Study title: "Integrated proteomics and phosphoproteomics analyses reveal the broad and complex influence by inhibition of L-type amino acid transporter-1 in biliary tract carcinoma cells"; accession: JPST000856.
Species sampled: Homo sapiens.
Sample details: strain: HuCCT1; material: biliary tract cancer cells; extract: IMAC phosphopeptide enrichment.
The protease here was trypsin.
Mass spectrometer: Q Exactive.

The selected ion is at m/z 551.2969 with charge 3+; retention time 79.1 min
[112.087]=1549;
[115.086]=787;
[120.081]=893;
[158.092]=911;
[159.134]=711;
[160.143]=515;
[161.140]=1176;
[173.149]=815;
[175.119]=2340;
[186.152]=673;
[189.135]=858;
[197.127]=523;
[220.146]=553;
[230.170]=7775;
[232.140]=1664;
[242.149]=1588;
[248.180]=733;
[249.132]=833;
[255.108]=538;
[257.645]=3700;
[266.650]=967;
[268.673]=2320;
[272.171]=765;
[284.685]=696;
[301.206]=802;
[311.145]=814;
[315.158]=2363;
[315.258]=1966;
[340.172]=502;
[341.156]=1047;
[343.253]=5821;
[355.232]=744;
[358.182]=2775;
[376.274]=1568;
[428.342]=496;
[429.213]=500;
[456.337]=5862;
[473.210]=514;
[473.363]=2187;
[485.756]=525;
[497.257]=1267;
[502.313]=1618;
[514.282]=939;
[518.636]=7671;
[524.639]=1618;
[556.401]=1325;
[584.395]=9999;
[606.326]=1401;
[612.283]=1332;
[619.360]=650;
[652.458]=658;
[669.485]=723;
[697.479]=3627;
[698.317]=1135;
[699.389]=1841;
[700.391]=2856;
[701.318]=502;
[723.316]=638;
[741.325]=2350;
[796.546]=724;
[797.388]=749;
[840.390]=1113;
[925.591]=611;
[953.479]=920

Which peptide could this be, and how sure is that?
- (tmt)-LLQLVEDRGS(ph)GR [99%]

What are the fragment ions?
584.40  b3
230.17  cleaved tag
518.64  precursor-H3PO4+++
456.34  b2
343.25  b1
257.65  y5-H3PO4++
697.48  b4
358.18  y4-H3PO4
315.16  y6-H3PO4++
175.12  y1
315.26  a1
232.14  y2
242.15  internal-LQ
112.09  imm R-NH3
606.33  y11-H3PO4++
556.40  a3
514.28  y5-H3PO4
158.09  y1-NH3
355.23  internal-LQL
796.55  b5
669.49  a4
925.59  b6
485.76  y9-H3PO4++
429.21  y8-H3PO4++
428.34  a2

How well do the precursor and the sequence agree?
The calculated value is m/z 551.2959, and the resulting error is +1.9 ppm.

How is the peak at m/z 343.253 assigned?
The signal at m/z 343.253 is annotated b1: the first residue (L), charge 1+.